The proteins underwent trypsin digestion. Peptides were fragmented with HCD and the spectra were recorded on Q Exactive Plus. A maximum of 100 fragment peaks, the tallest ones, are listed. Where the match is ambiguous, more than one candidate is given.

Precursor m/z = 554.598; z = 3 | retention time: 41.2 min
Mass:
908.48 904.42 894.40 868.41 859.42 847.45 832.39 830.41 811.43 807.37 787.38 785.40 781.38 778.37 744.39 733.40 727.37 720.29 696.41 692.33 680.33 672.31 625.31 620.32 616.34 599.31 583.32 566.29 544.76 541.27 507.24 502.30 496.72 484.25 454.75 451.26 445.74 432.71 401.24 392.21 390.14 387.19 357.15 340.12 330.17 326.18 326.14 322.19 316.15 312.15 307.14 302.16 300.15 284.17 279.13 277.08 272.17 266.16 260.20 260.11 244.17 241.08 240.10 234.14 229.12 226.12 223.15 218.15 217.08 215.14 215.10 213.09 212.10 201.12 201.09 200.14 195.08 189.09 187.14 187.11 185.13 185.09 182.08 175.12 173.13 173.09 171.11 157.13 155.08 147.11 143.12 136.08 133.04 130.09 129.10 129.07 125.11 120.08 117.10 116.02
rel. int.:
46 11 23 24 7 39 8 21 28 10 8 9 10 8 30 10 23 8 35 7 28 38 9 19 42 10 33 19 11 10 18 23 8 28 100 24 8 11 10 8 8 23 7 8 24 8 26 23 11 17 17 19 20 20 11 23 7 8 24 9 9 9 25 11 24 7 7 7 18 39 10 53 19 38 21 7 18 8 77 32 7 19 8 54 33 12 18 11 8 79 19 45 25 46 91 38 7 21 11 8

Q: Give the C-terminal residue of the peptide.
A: It is lysine (K).

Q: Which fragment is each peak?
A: y(1)-H2O at 129.10, y(1)-NH3 at 130.09, immonium C(cam) at 133.04, y(1) at 147.11, a(2) at 187.14, b(2) at 215.14, y(2) at 260.20, int(VAE) at 300.15, b(3)-H2O at 312.15, int(TDV) at 316.15, b(3) at 330.17, int(QNN) at 357.15, y(4) at 502.30, y(5)-NH3 at 599.31, y(5) at 616.34, y(6)-NH3 at 727.37, y(6) at 744.39, y(7) at 904.42

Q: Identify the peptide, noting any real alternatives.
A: LTDVAEEC(+57.02)QNNQLK
ID confidence: confident, 99%

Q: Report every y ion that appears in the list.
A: y1, y2, y4, y5, y6 and y7.

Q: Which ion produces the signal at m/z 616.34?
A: You are looking at y(5) at m/z 616.34, which corresponds to the last 5 residues (NNQLK), charge 1+.

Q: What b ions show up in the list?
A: b2 and b3.

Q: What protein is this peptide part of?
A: 1-phosphatidylinositol 4,5-bisphosphate phosphodiesterase beta-1 (Plcb1, Q9Z1B3), residues 1042 to 1055 (other genes whose proteins hold it: 1).